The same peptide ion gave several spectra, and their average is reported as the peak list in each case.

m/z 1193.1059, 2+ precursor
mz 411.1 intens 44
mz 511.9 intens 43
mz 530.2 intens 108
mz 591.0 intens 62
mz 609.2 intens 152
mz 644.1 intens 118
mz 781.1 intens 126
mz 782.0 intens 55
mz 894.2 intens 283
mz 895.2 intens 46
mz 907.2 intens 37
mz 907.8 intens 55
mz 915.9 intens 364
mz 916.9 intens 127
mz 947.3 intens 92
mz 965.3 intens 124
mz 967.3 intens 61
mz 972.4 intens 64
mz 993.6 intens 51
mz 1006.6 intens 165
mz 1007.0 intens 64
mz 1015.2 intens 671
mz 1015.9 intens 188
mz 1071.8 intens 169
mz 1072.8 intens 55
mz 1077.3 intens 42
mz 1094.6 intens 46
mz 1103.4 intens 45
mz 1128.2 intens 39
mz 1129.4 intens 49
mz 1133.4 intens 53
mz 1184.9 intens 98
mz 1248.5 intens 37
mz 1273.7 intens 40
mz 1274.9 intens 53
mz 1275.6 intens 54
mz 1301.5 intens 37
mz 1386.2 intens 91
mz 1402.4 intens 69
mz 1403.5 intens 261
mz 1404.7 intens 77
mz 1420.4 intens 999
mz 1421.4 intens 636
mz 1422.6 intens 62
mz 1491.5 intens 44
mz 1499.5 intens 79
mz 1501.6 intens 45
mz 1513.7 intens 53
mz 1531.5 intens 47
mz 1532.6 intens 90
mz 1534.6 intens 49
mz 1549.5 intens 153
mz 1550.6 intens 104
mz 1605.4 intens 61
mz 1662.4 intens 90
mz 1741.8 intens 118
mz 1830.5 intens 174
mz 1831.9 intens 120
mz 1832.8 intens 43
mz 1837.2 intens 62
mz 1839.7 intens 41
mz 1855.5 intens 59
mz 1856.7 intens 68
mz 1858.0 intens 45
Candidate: ENIPTPALEPQTTVIHNPDGNK, high
PTMs: none | Monoisotopic mass: 2384.1972 Da | Taxon: Rattus norvegicus | Order not fixed by the main ion series: E1-N2, P4-T5, P6-A7, P10-V14, P18-K22
Peak labels:
530.2,y5
644.1,y6 +N
781.1,y7 +H
894.2,y8 +I
1420.4,y13
1549.5,y14 +E
1662.4,y15 +L
1830.5,y17 +PA
915.9,y17²⁺
1015.2,y19²⁺ +PT
1071.8,y20²⁺ +I
965.3,b9
1491.5,b14
1741.8,b16 +IH
511.9,y5-H2O
1077.3,y10-NH3
1402.4,y13-H2O
1403.5,y13-NH3
1531.5,y14-H2O
1532.6,y14-NH3
947.3,b9-H2O
1184.9,prec-NH3²⁺
782.0,y7 iso1
895.2,y8 iso1
1404.7,y13-NH3 iso1
1421.4,y13 iso1
1550.6,y14 iso1

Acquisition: Sample source (organism): Rattus norvegicus. For these spectra the fragmentation method was CID. Fragment m/z values are accurate only to about 0.5.